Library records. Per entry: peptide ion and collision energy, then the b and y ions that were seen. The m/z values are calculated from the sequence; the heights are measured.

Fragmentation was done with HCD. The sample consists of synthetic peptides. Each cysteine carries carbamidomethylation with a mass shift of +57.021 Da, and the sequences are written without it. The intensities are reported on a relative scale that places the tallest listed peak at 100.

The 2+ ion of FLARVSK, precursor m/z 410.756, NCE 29
147.113 ... 7 y1
234.145 ... 5 y2
261.160 ... 8 b2
333.213 ... 2 y3
337.221 ... 12 y6++
488.298 ... 6 b4
489.314 ... 5 y4
560.352 ... 100 y5
587.366 ... 3 b5
673.436 ... 46 y6

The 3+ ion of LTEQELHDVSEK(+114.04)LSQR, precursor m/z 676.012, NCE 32
175.119 ... 20 y1
215.139 ... 40 b2
303.178 ... 9 y2
373.219 ... 6 y5++
390.210 ... 55 y3
437.741 ... 3 y6++
481.257 ... 5 y7++
483.730 ... 5 b8++
503.294 ... 55 y4
656.834 ... 53 y10++
713.376 ... 34 y11++
714.367 ... 7 b6
745.432 ... 33 y5
777.897 ... 27 y12++
841.926 ... 27 y13++
874.474 ... 17 y6
906.448 ... 92 y14++
956.972 ... 100 y15++
961.506 ... 71 y7
966.453 ... 9 b8
1060.575 ... 34 y8
1065.521 ... 9 b9
1152.553 ... 7 b10
1175.601 ... 37 y9
1281.596 ... 7 b11
1312.660 ... 29 y10

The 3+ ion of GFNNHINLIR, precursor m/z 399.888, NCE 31
175.119 ... 48 y1
205.097 ... 14 b2
288.203 ... 20 y2
383.240 ... 65 y6++
401.287 ... 21 y3
440.262 ... 16 y7++
497.283 ... 23 y8++
515.330 ... 100 y4
570.242 ... 2 b5
628.414 ... 81 y5
765.473 ... 22 y6
879.516 ... 1 y7

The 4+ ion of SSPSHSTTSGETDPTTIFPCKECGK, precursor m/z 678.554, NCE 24
147.113 ... 1 y1
175.071 ... 29 b2
364.165 ... 2 y3
393.175 ... 3 b8++
436.691 ... 1 b9++
439.697 ... 5 y7++
465.202 ... 1 b10++
479.900 ... 30 y12+++
493.208 ... 5 y4
496.215 ... 1 b5
513.231 ... 4 y8++
518.243 ... 3 y13+++
529.723 ... 10 b11++
551.925 ... 3 y14+++
569.773 ... 3 y9++
580.247 ... 5 b12++
583.247 ... 2 b6
620.297 ... 5 y10++
621.302 ... 1 y5
637.760 ... 12 b13++
642.957 ... 1 y17+++
670.820 ... 6 y11++
676.640 ... 1 y18+++
684.295 ... 3 b7
719.347 ... 100 y12++
776.860 ... 29 y13++
785.019 ... 5 y21+++
785.342 ... 12 b8
787.334 ... 1 b16++
814.030 ... 4 y22+++
827.384 ... 43 y14++
846.381 ... 79 y23+++
872.374 ... 5 b9
875.392 ... 2 y24+++
878.386 ... 12 y7
891.906 ... 9 y15++
920.416 ... 17 y16++
929.396 ... 5 b10
963.932 ... 12 y17++
1014.456 ... 2 y18++
1025.454 ... 9 y8
1058.438 ... 9 b11
1108.496 ... 2 y20++
1138.538 ... 2 y9
1159.486 ... 1 b12
1239.586 ... 1 y10
1274.513 ... 4 b13
1437.687 ... 1 y12

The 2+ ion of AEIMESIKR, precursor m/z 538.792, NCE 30
175.119 ... 13 y1
201.087 ... 66 b2
303.214 ... 4 y2
314.171 ... 29 b3
316.690 ... 2 y5++
382.210 ... 18 y6++
416.298 ... 5 y3
438.752 ... 58 y7++
445.212 ... 3 b4
503.273 ... 8 y8++
503.330 ... 25 y4
574.254 ... 1 b5
632.373 ... 59 y5
763.413 ... 100 y6
876.497 ... 51 y7
1005.540 ... 2 y8

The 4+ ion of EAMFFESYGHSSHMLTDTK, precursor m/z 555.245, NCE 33
147.113 ... 36 y1
201.087 ... 23 b2
248.160 ... 100 y2
332.127 ... 6 b3
363.187 ... 12 y3
423.213 ... 3 y7++
464.235 ... 16 y4
577.319 ... 16 y5
578.774 ... 13 y10++
580.595 ... 3 y15+++
607.285 ... 27 y11++
629.617 ... 2 y16+++
688.817 ... 19 y12++
708.360 ... 16 y6
732.333 ... 64 y13++
796.854 ... 38 y14++
845.419 ... 8 y7
870.388 ... 18 y15++
932.451 ... 10 y8
1019.483 ... 18 y9
1156.542 ... 2 y10

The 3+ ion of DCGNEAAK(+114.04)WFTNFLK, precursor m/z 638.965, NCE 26
147.113 ... 9 y1
260.197 ... 5 y2
261.158 ... 2 y4++
276.065 ... 36 b2
311.682 ... 1 y5++
333.086 ... 4 b3
385.216 ... 9 y6++
407.265 ... 4 y3
447.129 ... 4 b4
478.255 ... 11 y7++
480.696 ... 10 b8++
521.308 ... 10 y4
573.735 ... 8 b9++
576.172 ... 10 b5
599.324 ... 26 y8++
622.356 ... 44 y5
634.843 ... 12 y9++
647.209 ... 11 b6
670.362 ... 10 y10++
718.246 ... 17 b7
734.883 ... 7 y11++
769.424 ... 70 y6
791.904 ... 11 y12++
820.415 ... 100 y13++
828.349 ... 2 b13++
900.430 ... 2 y14++
955.504 ... 67 y7
960.384 ... 21 b8
1146.463 ... 4 b9
1197.641 ... 5 y8
1268.679 ... 4 y9

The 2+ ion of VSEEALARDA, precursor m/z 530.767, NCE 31
187.108 ... 51 b2
205.082 ... 7 y2
308.674 ... 5 y6++
316.150 ... 7 b3
361.183 ... 27 y3
432.220 ... 83 y4
445.193 ... 5 b4
545.304 ... 71 y5
616.341 ... 98 y6
745.384 ... 95 y7
856.452 ... 12 b8
874.427 ... 85 y8
961.458 ... 100 y9

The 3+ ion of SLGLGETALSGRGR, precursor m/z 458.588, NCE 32
175.119 ... 1 y1
201.123 ... 10 b2
232.140 ... 1 y2
258.145 ... 8 b3
358.712 ... 1 y7++
409.236 ... 9 y8++
473.757 ... 3 y9++
502.268 ... 36 y10++
532.295 ... 2 y5
558.810 ... 10 y11++
587.320 ... 100 y12++
643.862 ... 1 y13++
645.379 ... 1 y6
716.416 ... 1 y7
817.464 ... 1 y8
986.515 ... 2 b11

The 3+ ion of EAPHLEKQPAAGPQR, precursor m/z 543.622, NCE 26
175.119 ... 6 y1
201.087 ... 6 b2
348.693 ... 97 y7++
400.230 ... 6 y3
403.214 ... 3 b7++
412.722 ... 4 y8++
435.199 ... 4 b4
457.252 ... 29 y4
467.243 ... 20 b8++
476.770 ... 4 y9++
515.769 ... 5 b9++
528.289 ... 58 y5
541.291 ... 9 y10++
548.283 ... 6 b5
551.288 ... 14 b10++
586.807 ... 6 b11++
597.833 ... 15 y11++
599.326 ... 16 y6
615.317 ... 3 b12++
666.363 ... 13 y12++
677.325 ... 8 b6
696.379 ... 100 y7
714.889 ... 28 y13++
805.420 ... 18 b7
824.437 ... 3 y8
933.479 ... 14 b8

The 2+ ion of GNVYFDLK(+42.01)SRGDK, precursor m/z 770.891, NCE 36
136.074 ... 32 immonium Y
147.113 ... 12 y1
172.072 ... 100 b2
271.140 ... 49 b3
434.203 ... 5 b4
554.293 ... 5 y9++
562.294 ... 17 y5
635.825 ... 11 y10++
732.400 ... 22 y6
845.484 ... 54 y7
960.511 ... 45 y8
979.488 ... 13 b8
1107.579 ... 67 y9
1270.643 ... 47 y10

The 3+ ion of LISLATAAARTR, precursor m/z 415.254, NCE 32
175.119 ... 4 y1
227.175 ... 6 b2
276.167 ... 2 y2
314.207 ... 1 b3
323.193 ... 2 y6++
373.717 ... 6 y7++
409.236 ... 16 y8++
465.778 ... 10 y9++
503.305 ... 2 y4
509.294 ... 100 y10++
565.836 ... 12 y11++
574.342 ... 3 y5
645.379 ... 3 y6
746.427 ... 4 y7
817.464 ... 5 y8

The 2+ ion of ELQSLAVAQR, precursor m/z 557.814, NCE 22
175.119 ... 6 y1
243.134 ... 9 b2
303.178 ... 10 y2
371.193 ... 12 b3
374.215 ... 46 y3
436.751 ... 24 y8++
458.225 ... 5 b4
473.283 ... 38 y4
493.293 ... 3 y9++
544.320 ... 100 y5
571.309 ... 9 b5
642.346 ... 8 b6
657.404 ... 19 y6
741.414 ... 4 b7
744.436 ... 50 y7
812.451 ... 1 b8
872.495 ... 17 y8